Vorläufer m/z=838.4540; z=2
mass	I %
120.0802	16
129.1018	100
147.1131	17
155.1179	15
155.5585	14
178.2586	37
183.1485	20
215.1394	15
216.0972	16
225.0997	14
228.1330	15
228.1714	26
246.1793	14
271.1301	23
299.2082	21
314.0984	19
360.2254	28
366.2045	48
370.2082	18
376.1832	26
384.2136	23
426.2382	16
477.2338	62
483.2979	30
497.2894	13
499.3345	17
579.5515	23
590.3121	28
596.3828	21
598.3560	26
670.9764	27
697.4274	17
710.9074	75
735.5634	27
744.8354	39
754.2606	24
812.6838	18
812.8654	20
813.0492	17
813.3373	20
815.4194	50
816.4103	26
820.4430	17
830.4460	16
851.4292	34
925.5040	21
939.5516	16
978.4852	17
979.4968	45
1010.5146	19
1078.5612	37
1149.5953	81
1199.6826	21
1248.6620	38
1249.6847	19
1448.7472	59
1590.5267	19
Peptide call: KVAEVAVQNFITNDK
Probability: 99%
Modified residues: none
Chemical formula: C74H122N20O24
Theoretical neutral mass: 1674.8941 Da
Mass error: -0.4 ppm
Explained intensity: 41%
Observed mass: 1674.893 Da
Peaks accounted for: 120.08 [immonium F], 129.10 [y1-H2O], 147.11 [y1], 228.17 [b2], 299.21 [b3], 376.18 [y3], 477.23 [y4], 590.31 [y5], 598.36 [b6], 697.43 [b7], 851.43 [y7], 979.50 [y8], 1078.56 [y9], 1149.60 [y10], 1199.68 [b11], 1248.66 [y11], 1448.75 [y13]

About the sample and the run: Sample details: organism: Saccharomyces cerevisiae. Proteins were digested with trypsin. Acquired with HCD fragmentation.